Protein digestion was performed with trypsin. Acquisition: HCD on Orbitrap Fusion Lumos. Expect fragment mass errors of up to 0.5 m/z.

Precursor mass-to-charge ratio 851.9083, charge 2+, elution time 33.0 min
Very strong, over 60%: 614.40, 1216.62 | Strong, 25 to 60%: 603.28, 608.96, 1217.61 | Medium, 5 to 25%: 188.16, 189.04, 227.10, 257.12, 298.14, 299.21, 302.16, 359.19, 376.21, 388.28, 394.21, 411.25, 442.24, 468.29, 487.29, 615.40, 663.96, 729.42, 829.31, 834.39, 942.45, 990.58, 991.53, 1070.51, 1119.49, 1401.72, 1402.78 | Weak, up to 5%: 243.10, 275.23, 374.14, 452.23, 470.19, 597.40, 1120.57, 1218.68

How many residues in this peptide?
Length: 16 residues.

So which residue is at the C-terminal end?
Lysine, i.e. K.

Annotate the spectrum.
  275.23 y2 +QK
  388.28 y3 +L
  614.40 y5 +PE
  729.42 y6 +D
  990.58 y9 +GGF
  1119.49 y10 +E
  1216.62 y11 +P
  608.96 y11++
  1401.72 y13 +GQ
  189.04 b2 +GM
  302.16 b3 +I
  359.19 b4 +G
  487.29 b5 +Q
  257.12 y2-H2O
  597.40 y5-NH3
  663.96 y12-H2O++
  470.19 b5-NH3
  615.40 y5 iso1
  991.53 y9 iso1
  1120.57 y10 iso1
  1217.61 y11 iso1
  1402.78 y13 iso1

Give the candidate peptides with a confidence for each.
GMIGQPEGGFDPELQK
Confidence: high
Next best: -

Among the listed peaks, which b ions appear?
b2, b3, b4 and b5.

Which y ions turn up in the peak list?
y2, y3, y5, y6, y9, y10, y11 and y13.